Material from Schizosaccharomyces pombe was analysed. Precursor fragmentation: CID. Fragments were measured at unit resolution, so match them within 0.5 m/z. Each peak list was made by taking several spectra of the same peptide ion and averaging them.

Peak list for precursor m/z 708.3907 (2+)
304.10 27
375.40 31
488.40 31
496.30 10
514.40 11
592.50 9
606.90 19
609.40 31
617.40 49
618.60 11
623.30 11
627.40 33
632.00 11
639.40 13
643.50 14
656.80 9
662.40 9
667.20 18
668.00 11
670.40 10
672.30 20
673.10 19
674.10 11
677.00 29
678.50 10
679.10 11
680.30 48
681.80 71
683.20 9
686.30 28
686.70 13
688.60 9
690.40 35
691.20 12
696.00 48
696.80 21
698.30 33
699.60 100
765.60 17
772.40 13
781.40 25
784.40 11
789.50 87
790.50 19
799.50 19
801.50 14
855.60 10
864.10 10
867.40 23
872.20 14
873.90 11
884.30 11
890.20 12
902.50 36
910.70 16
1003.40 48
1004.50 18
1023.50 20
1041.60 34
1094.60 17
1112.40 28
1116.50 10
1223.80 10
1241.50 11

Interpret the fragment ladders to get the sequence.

The precursor sits at m/z 708.3907 with charge 2+, so the neutral mass is 1414.767 Da.

y ions read from the C-terminal end; the starting point is water plus a proton (19.018):
y2 304.10: +285.08 = possibly E + R, or V + W
y3 375.40: +71.30 = A
y4 488.40: +113.00 = L/I
y5 617.40: +129.00 = E
y7 789.50: +172.10 = possibly A + T, or D + G
y8 902.50: +113.00 = L/I
y9 1003.40: +100.90 = T
y10 1116.50: +113.10 = L/I
How far from the last y ion to MH+? 299.27 = possibly L/I + W

b fragments, read from the N-terminus, starting with one proton (1.007):
b 514.40: +513.39 = a gap (residues unknown)
b 627.40: +113.00 = L/I
b 698.30: +70.90 = A
b 799.50: +101.20 = T
b 1041.60: +242.10 = possibly E + L/I, or K/Q + N
b 1241.50: +199.90 = possibly A + E, or C + P, or L/I + S, or T + V
From: last b ion; to: whole peptide (MH+ - H2O); difference: 156.26 = R

b 1241.50 plus y 304.10 differs from the neutral mass plus two protons by 128.82 = E

The steps fix [299.27 Da]LTLATELAER, where a mass stands for residues that they leave open. Leu and Ile weigh the same, so both are written L.

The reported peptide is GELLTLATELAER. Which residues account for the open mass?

299.27 Da is GEL, whose residues add up to 299.148.
The whole peptide comes to 1414.767 Da, against 1414.767 measured.

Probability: 99%
Explained peaks: 304.10 y2; 375.40 y3; 488.40 y4; 496.30 b5-18; 514.40 b5; 609.40 b6-18; 617.40 y5; 618.60 y5 13C; 627.40 b6; 680.30 y12^2 or b7-18; 698.30 b7; 699.60 precursor-18^2; 772.40 y7-17; 781.40 b8-18; 789.50 y7; 790.50 y7 13C; 799.50 b8; 902.50 y8; 1003.40 y9; 1004.50 y9 13C; 1023.50 b10-18; 1041.60 b10; 1094.60 b11-18; 1116.50 y10; 1223.80 b12-18; 1241.50 b12